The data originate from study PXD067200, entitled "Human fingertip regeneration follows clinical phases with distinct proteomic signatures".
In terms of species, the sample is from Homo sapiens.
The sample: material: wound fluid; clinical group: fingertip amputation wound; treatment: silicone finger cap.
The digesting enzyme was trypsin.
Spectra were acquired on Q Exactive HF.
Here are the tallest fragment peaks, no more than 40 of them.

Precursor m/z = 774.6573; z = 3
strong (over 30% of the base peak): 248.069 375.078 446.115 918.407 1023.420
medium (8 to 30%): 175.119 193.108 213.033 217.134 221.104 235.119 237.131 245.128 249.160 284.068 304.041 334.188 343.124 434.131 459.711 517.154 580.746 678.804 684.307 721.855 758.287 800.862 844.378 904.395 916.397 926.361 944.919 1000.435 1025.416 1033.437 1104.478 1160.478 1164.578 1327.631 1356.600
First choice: SC(cam)E(cam)SNSPFPVHPGTAEC(cam)C(cam)TK
Estimated confidence: 40%
Other candidates: none
Neutral mass: 2320.950 Da
Peaks accounted for: y9 1023.420; b2 248.069; y12^2 678.804; y12 1356.600; y14^2 800.862; y17^2 944.919; y10 1160.478; b3 434.131; y15^2 844.378; y8 926.361; PVH internal 334.188; y10^2 580.746